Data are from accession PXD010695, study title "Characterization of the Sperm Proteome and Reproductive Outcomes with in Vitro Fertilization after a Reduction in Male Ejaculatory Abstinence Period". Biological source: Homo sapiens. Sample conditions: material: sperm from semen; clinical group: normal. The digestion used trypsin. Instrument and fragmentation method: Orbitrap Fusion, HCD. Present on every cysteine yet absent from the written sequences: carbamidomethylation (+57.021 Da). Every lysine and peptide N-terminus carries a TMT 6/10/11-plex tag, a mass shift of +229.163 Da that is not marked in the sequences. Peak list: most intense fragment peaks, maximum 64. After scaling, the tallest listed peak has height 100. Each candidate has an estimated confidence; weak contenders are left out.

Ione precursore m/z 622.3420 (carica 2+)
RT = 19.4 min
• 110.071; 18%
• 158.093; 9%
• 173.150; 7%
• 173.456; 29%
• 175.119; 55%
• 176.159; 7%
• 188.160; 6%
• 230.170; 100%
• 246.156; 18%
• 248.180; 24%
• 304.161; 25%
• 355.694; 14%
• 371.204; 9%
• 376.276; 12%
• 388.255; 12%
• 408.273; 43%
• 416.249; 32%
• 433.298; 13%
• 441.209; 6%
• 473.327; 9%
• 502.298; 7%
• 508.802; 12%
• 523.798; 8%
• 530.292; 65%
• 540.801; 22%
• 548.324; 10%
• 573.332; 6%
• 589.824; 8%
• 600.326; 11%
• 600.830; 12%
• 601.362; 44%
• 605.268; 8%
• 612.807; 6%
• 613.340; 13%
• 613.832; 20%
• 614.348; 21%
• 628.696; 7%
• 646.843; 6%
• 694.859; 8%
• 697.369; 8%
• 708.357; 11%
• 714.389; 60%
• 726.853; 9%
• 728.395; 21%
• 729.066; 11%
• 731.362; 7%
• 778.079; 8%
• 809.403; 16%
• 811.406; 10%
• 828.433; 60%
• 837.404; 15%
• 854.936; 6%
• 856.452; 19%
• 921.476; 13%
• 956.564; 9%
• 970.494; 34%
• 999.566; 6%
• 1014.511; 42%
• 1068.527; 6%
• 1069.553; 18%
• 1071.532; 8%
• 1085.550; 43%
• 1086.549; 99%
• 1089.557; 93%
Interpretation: WNPTQNVR - 0.99
Molecular formula: C52[13C]4H87N16[15N]O15
Theoretical neutral mass: 1242.6672 Da
Error: +1.8 ppm
Matched intensity: 41%
Cleavages seen: 6 of 7
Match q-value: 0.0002
Neutral mass: 1242.669 Da
Residues whose order the peaks leave open: P3-T4
Interpreted peaks:
ion	m/z
y1	175.12
y6	714.39
y7	828.43
b1	416.25
b2	530.29
b4	728.40
b5	856.45
b6	970.49
b7	1069.55
y1-NH3	158.09
y3-NH3	371.20
y6-NH3	697.37
y7-NH3	811.41
a1	388.26
a2	502.30
parent-H2O++	613.34
parent-NH3++	613.83
int(NPTQ)	441.21
tag ion	230.17